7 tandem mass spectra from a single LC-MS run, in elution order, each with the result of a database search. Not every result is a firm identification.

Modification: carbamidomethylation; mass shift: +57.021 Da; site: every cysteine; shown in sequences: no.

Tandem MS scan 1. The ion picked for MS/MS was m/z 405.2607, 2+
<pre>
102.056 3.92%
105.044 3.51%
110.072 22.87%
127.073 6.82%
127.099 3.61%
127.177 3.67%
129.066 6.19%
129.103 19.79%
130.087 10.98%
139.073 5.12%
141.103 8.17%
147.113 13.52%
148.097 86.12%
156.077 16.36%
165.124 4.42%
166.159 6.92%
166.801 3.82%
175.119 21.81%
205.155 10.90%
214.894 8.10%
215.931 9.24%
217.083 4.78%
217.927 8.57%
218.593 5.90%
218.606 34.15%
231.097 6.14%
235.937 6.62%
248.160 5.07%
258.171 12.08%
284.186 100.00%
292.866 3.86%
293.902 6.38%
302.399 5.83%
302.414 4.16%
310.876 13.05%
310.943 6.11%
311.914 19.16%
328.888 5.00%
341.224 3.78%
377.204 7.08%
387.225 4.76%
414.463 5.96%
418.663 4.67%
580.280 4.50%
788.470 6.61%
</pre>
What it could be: unassigned

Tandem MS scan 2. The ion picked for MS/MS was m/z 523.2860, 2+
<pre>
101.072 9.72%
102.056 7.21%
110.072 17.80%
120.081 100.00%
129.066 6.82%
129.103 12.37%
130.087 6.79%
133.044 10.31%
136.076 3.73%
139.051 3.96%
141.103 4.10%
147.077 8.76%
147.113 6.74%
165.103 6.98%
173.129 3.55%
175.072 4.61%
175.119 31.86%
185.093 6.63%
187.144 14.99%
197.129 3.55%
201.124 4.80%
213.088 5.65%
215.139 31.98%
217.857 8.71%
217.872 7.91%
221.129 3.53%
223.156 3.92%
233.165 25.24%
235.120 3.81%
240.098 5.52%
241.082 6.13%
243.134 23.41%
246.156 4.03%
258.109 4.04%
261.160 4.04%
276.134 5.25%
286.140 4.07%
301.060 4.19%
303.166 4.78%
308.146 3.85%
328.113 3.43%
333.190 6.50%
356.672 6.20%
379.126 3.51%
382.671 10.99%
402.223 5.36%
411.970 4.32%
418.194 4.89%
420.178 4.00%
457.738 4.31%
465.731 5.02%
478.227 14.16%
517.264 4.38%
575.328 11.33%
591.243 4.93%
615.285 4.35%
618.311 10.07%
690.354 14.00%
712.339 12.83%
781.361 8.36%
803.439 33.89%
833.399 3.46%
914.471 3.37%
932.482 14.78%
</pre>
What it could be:
1) IELDK(+114.04)SAR, confident
Modifications: a diglycine remnant of ubiquitin on K5; Chemical formula: C43H76N14O16; Error: +1.0 ppm; Matched intensity: 30%; Bond coverage: 7 of 7; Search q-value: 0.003; Protein match: Histone deacetylase complex subunit SAP30 (SAP30, O75446)
Peak labels:
mz,ion
803.439,y6
215.139,a2
175.119,y1
243.134,b2
932.482,y7
690.354,y5
575.328,y4
102.056,imm. E
333.190,y3
402.223,y6^2
457.738,y7-H2O^2
246.156,y2
914.471,y7-H2O

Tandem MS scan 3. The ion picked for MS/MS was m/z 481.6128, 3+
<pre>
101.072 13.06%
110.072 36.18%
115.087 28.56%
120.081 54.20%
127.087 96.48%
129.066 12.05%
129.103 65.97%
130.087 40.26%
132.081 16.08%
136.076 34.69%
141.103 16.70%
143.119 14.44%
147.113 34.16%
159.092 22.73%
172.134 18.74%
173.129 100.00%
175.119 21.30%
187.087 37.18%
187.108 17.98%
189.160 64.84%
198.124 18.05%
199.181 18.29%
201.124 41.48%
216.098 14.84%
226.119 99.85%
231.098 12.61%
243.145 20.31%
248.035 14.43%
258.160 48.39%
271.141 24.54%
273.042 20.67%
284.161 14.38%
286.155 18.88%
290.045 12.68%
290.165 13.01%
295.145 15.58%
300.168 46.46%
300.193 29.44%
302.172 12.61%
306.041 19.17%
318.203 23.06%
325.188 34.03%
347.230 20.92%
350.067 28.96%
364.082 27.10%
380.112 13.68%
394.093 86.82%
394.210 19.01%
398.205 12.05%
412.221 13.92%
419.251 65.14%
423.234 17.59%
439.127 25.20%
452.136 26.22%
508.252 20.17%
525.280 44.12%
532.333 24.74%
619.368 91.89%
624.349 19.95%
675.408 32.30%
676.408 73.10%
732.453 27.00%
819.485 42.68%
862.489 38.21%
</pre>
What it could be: no confident match

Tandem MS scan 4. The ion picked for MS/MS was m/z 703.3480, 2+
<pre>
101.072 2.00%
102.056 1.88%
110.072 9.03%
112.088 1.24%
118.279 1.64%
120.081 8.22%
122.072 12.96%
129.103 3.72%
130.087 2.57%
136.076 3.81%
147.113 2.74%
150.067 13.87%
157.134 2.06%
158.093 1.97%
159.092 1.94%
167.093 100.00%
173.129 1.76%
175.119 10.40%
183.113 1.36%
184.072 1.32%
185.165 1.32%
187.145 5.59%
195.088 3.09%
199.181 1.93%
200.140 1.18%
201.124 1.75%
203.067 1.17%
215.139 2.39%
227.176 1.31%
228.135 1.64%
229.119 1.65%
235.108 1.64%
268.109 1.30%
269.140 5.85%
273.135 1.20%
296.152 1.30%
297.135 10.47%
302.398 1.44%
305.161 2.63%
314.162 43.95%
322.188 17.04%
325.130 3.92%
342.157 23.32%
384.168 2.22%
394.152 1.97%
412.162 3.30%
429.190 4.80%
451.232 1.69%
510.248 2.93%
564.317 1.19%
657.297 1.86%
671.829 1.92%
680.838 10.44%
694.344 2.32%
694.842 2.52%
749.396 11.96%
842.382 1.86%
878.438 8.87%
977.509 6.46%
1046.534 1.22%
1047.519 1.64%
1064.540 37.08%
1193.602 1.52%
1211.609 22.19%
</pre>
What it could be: no reliable match

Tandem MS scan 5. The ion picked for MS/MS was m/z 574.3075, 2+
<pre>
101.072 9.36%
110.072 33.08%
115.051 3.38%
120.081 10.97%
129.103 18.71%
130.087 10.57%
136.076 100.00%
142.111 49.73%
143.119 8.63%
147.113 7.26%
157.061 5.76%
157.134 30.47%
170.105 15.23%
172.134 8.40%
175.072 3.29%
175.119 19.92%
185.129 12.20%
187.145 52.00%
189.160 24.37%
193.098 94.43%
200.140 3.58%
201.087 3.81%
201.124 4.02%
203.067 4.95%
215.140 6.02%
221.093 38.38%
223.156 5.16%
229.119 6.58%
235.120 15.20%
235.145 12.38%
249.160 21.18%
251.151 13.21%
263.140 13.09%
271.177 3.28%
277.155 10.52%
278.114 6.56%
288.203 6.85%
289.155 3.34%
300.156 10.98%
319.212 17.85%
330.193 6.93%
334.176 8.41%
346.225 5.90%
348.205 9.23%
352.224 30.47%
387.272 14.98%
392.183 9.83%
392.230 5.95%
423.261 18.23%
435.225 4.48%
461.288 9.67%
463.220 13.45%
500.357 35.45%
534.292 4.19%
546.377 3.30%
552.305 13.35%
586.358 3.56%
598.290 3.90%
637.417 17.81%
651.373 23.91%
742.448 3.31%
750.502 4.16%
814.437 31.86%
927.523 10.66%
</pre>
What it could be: no reliable match

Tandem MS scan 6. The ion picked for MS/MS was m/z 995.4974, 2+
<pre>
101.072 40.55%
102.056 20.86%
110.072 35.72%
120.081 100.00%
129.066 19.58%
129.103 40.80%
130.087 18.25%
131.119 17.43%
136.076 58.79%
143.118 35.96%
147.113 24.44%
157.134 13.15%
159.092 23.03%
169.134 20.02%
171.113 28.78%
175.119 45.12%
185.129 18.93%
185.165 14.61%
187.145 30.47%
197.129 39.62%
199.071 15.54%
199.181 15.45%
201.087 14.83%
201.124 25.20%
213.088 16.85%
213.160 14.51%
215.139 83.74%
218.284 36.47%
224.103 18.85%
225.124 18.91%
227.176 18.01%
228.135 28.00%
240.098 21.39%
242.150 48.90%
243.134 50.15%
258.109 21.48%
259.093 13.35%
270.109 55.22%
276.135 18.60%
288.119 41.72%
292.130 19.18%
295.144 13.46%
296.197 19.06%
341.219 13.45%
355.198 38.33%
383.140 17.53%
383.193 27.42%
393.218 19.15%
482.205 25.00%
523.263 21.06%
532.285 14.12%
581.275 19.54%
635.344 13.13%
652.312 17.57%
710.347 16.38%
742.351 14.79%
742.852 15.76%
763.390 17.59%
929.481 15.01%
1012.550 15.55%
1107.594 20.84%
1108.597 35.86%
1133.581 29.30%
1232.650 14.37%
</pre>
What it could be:
1) ESALQQAWFFFELM(+15.99)VK, likely
Peak labels:
mz,ion
120.081,imm. F
270.109,b3-H2O
288.119,b3
129.103,y1-H2O
101.072,imm. Q
383.193,b4-H2O
147.113,y1
159.092,imm. W
102.056,a1
393.218,y3
130.087,y1-NH3
710.347,b7-H2O
1012.550,y8-CH4SO
199.071,b2-H2O
929.481,y7
635.344,y5

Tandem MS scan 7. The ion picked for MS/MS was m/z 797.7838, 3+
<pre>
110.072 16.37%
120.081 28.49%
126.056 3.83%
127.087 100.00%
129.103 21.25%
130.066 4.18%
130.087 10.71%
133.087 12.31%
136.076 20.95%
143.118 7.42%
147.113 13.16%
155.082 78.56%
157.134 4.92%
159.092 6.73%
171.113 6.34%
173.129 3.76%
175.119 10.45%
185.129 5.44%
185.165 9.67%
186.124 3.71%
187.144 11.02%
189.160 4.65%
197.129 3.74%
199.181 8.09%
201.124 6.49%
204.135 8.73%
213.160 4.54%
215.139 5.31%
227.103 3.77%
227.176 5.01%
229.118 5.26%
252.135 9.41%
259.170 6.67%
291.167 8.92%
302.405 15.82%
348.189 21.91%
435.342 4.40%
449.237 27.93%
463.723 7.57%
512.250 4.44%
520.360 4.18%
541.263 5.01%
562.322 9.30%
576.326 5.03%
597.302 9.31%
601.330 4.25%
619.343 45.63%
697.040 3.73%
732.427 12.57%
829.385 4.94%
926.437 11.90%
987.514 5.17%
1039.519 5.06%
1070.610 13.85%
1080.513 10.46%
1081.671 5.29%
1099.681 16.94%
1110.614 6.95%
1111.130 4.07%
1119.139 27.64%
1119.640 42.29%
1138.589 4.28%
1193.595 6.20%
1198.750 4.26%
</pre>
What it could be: not identified

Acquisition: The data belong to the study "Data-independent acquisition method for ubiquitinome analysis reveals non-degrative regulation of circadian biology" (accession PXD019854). The sample was taken from Homo sapiens. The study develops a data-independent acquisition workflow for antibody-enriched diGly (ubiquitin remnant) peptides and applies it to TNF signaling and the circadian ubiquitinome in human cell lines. Sample details: strain: U2OS; material: cells; treatment: MG132 (proteasome inhibitor); dose: 10 µM; time: 4 h; medium: DMEM with 10% fetal bovine serum; extract: diGly (K-ε-GG) antibody enrichment; fraction: pool P2. Protein cleavage by trypsin. Acquisition: HCD on Q Exactive.